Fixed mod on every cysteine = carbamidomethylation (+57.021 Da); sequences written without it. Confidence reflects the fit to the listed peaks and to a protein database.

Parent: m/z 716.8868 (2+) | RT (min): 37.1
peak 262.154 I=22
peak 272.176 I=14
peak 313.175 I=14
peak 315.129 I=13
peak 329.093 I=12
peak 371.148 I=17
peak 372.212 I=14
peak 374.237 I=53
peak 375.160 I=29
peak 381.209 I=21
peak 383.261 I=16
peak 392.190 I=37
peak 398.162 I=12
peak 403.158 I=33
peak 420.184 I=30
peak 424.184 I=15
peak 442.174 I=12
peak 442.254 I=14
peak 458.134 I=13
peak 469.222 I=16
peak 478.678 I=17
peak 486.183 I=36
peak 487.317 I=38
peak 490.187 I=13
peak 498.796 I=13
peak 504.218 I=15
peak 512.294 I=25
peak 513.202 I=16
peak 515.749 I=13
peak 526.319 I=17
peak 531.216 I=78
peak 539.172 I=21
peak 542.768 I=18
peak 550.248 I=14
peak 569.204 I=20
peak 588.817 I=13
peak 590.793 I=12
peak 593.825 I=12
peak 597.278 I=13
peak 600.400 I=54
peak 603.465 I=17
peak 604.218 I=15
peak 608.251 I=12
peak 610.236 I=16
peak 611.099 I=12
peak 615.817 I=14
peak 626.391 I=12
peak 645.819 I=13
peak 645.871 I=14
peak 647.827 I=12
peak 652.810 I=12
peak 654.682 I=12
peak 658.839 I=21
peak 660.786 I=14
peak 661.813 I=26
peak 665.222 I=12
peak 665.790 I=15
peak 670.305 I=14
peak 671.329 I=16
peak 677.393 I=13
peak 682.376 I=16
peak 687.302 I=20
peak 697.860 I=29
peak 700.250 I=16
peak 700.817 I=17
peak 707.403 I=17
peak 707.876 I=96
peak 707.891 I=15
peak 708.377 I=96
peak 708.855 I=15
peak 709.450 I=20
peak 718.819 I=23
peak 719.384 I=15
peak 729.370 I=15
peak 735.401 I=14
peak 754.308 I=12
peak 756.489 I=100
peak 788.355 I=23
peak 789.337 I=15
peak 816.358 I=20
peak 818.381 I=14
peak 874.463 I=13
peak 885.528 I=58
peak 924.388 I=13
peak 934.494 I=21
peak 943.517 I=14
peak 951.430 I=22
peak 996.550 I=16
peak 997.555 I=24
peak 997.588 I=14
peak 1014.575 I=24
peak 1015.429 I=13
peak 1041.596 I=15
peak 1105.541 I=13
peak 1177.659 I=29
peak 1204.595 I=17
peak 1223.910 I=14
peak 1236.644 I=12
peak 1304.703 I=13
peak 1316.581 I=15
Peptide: QGAYQEGVLLLNK
Confidence: confident, 99%
Modifications: none
Calculated monoisotopic mass: 1431.7722 Da
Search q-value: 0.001
Precursor neutral mass: 1431.759 Da
Residues whose order the peaks leave open: G2-Y4, G7-V8, L11-K13
Annotation: y(3) at 374.237 | y(4) at 487.317 | y(5) at 600.400 | y(7) at 756.489 | y(8) at 885.528 | y(12) at 1304.703 | b(4) at 420.184 | y(9)-17 at 996.550 | b(4)-17 at 403.158 | b(5)-17 at 531.216 | a(4) at 392.190 | precursor-18^2+ at 707.876 | precursor-17^2+ at 708.377 | int(QEG) at 315.129 | int(GVLL) at 383.261

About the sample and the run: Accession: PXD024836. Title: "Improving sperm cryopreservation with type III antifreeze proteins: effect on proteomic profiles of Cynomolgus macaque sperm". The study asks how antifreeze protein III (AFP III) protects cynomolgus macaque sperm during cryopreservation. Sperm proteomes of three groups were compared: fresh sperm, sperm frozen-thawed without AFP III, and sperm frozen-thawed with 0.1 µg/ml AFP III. Conditions of this sample: organism: Macaca fascicularis; material: sperm. Enzyme used for proteolysis: trypsin. The mass spectrometer used for acquisition was timsTOF Pro.